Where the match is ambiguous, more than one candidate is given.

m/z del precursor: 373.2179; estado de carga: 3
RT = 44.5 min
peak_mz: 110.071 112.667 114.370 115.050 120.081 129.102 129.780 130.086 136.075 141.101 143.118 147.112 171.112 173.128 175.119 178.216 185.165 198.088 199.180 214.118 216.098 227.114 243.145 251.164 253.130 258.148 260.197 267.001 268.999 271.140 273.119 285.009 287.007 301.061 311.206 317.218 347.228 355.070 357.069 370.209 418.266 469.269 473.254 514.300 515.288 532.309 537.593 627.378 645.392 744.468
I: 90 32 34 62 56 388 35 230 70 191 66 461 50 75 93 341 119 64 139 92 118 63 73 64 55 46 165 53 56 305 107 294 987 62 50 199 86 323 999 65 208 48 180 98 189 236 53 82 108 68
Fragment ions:
147.112 → y1
260.197 → y2
317.218 → y3
418.266 → y4
532.309 → y5
645.392 → y6
744.468 → y7
473.254 → b3
129.102 → y1-H2O
130.086 → y1-NH3
514.300 → y5-H2O
627.378 → y6-H2O
273.119 → int. NTG
Putative IDs:
1. MK(gg)VINTGIK [0.99]
Modifications: a diglycine remnant of ubiquitin on K2
Monoisotopic mass: 1116.6325 Da
Precursor error: -0.6 ppm
Bonds covered: 7 of 8
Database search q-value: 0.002
From protein: RNA cytosine C(5)-methyltransferase NSUN2 (NSUN2, Q08J23)
Position in protein: 578-586
Observed mass: 1116.632 Da

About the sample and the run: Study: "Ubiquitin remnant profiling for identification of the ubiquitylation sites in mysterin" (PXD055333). The sample was prepared from Homo sapiens. Digestion was done with trypsin. Which instrument and fragmentation? Orbitrap Fusion Lumos and HCD.